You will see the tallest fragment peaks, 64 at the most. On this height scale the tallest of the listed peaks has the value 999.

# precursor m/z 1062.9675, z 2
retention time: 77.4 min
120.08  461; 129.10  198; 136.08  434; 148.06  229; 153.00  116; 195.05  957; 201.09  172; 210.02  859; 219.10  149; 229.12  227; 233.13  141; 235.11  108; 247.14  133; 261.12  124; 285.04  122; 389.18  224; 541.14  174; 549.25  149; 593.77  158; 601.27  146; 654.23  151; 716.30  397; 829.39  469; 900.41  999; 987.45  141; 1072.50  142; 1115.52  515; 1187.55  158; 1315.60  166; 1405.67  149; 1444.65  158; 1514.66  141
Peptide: (+43.01)-EGRSQDLASQAEESFVEAE
Reliability: 0.90
Other possibilities: none
Modified residues: carbamylation on the N-terminus
Calculated monoisotopic mass: 2123.9243 Da
Precursor mass error: -1.8 ppm
Share of listed intensity explained: 55%
Cleavages seen: 11 of 18
Observed mass: 2123.920 Da
Fragment ions: {"immonium F": 120.08, "y1+": 148.06, "y2-H2O+": 201.09, "y2+": 219.10, "int DL": 229.12, "int SF": 235.11, "int FV": 247.14, "b10-H2O++": 549.25, "b11++": 593.77, "b5+": 601.27, "b6+": 716.30, "b7+": 829.39, "b8+": 900.41, "b9+": 987.45, "b10+": 1115.52, "b12+": 1315.60, "b13+": 1444.65, "b14-NH3+": 1514.66}

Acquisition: Protease: trypsin. What were the spectra measured on? Q Exactive Plus.